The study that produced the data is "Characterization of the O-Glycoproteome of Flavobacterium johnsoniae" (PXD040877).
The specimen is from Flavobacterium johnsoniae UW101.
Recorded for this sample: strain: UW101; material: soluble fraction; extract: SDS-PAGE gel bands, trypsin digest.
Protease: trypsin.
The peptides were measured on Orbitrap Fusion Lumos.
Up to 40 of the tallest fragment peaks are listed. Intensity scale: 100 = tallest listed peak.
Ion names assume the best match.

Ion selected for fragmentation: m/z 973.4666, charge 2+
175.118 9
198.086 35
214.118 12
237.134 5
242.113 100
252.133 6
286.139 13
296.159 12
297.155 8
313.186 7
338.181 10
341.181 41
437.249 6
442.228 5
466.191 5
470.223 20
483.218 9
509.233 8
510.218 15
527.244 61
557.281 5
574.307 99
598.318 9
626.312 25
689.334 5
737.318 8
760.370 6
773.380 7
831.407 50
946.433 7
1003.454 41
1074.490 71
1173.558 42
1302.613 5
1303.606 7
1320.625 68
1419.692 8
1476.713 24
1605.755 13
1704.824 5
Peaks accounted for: y1 +R (175.12), y2 +Y (338.18), y3 +V (437.25), y4 +H (574.31), y5 +D (689.33), y6 +A (760.37), y7 +A (831.41), y8 +D (946.43), y9 +G (1003.45), y10 +A (1074.49), y11 +V (1173.56), y12 +F (1320.63), y13 +V (1419.69), y14 +G (1476.71), y15 +E (1605.76), y16 +V (1704.82), b2 +[+26.0157]-TN (242.11), b3 +V (341.18), b4 +E (470.22), b5 +G (527.24), b6 +V (626.31), b7 +F (773.38), y4-NH3 (557.28), y12-H2O (1302.61), y12-NH3 (1303.61), b5-H2O (509.23), b5-NH3 (510.22), a2 (214.12), a3 (313.19), a4 (442.23), a6 (598.32), int. HV (237.13), int. VEG (286.14)
Call: [+26.0157]-TNVEGVFVAGDAADHVYR, probability 85%; or other, probability 15%
Mods: an acetaldehyde adduct on the N-terminus
Calculated mass: 1944.9330 Da
Share of listed intensity explained: 91%
Backbone bonds with an ion: 16 of 17
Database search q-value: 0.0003
Protein: Thioredoxin reductase (Fjoh_0199, A5FNI6)
Residues: 274-291
Neutral mass: 1944.919 Da
Residues the ladder does not order: T1-N2